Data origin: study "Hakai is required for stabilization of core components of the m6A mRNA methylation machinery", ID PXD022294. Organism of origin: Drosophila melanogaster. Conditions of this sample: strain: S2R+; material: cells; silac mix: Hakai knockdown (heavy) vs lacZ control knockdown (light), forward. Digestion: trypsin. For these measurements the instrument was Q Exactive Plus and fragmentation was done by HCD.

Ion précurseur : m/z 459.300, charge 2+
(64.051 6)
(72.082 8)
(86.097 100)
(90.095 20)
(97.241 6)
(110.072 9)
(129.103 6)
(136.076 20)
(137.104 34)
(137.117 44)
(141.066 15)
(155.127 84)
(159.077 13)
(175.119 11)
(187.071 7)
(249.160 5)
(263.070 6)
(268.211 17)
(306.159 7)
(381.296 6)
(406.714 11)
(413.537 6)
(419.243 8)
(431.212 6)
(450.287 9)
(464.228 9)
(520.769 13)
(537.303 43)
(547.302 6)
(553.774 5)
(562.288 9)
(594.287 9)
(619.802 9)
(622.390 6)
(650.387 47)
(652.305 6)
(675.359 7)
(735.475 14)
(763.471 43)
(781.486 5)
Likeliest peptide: R[Label:13C(6)15N(4)]LQELLK[Label:13C(6)15N(2)] [0.95]
Modified residues: a heavy SILAC label on R1 and a heavy SILAC label on K7; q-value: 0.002; Measured neutral mass: 916.585 Da; Residues the ladder does not order: R1-E4
Explained peaks:
155.127: y1
268.211: y2
381.296: y3
537.303: b4
650.387: b5
763.471: b6
137.117: y1-H2O
622.390: a5
735.475: a6
86.097: immonium L/I